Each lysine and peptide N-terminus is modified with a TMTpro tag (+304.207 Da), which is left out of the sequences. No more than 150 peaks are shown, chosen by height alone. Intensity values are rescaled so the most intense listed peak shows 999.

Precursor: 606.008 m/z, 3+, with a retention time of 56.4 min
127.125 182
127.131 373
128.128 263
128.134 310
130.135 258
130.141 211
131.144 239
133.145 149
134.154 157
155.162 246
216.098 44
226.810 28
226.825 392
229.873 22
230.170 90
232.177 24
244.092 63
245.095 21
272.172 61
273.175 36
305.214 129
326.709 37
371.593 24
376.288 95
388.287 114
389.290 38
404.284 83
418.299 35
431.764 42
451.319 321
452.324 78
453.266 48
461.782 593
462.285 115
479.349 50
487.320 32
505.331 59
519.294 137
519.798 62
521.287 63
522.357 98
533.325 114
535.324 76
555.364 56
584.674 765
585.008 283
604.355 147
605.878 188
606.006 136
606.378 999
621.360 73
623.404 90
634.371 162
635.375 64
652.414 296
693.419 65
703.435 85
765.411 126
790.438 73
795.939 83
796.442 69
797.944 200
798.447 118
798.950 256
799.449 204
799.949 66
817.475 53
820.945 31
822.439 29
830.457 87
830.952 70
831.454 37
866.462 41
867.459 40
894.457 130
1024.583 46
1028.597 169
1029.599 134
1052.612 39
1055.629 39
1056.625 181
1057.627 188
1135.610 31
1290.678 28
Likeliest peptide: SEIMETPTTAK
Est. probability: 95%
Elemental formula: C66[13C]14H136N14[15N]4O26S | Calculated monoisotopic mass: 1814.9945 Da | Backbone bonds with an ion: 7 of 10 | Protein: Membrane protein insertase YidC (yidC, Q6MGL3) | Location: 74-84 | Residues whose order the peaks leave open: S1-E2, T6-T8
Ion assignments: 127.125 (reporter ion) | 127.131 (reporter ion) | 128.128 (reporter ion) | 128.134 (reporter ion) | 130.135 (reporter ion) | 130.141 (reporter ion) | 131.144 (reporter ion) | 133.145 (reporter ion) | 134.154 (reporter ion) | 305.214 (whole tag) | 451.319 (y1) | 452.324 (y1 M+1) | 453.266 (y6-NH3++) | 461.782 (y6++) | 462.285 (y6++ M+1) | 505.331 (y2-NH3) | 521.287 (b2) | 522.357 (y2) | 606.006 (precursor+++) | 623.404 (y3) | 634.371 (b3) | 635.375 (b3 M+1) | 765.411 (b4) | 866.462 (a5) | 867.459 (a5 M+1) | 894.457 (b5)

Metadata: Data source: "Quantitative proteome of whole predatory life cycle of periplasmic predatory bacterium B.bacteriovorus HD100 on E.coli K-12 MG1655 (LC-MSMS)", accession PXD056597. Species: Bdellovibrio bacteriovorus HD100. Protein cleavage by trypsin. Measurements were performed with Orbitrap Fusion Lumos as the instrument.